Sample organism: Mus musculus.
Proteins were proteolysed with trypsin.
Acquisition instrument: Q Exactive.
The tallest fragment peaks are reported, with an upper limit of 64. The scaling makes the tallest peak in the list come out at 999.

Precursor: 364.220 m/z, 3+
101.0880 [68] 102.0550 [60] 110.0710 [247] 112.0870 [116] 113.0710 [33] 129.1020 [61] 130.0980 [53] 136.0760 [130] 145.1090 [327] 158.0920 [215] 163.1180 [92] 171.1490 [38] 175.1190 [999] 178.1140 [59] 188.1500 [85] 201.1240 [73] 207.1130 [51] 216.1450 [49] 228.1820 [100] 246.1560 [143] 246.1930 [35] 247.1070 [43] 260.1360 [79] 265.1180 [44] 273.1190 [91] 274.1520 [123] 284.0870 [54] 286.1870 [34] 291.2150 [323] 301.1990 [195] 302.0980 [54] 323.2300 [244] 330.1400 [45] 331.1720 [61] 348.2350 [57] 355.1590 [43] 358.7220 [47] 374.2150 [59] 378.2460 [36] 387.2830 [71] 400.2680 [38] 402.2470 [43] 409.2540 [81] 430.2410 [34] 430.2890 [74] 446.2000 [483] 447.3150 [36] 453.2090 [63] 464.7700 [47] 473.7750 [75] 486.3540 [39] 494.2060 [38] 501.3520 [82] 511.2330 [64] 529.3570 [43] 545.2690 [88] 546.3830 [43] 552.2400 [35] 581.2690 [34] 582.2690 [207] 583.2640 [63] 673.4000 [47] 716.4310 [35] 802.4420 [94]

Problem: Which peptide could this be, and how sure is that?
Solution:
#1 [iTRAQ4plex]-EGDVVK[iTRAQ4plex]R (prob. 0.99)

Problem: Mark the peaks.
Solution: 102.06: Imm-E | 112.09: Imm-R-NH3 | 145.11: whole tag | 158.09: y1-NH3 | 175.12: y1 | 246.16: a1 | 274.15: b1 | 323.23: y4²⁺ | 331.17: b2 | 409.25: y6²⁺ | 430.29: y2-NH3 | 446.20: b3 | 447.32: y2 | 529.36: y3-NH3 | 545.27: b4 | 546.38: y3

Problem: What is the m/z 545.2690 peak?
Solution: m/z 545.2690, ion b4, the first 4 residues (EGDV), charge 1+.

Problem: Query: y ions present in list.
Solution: y1, y2, y3, y4 and y6.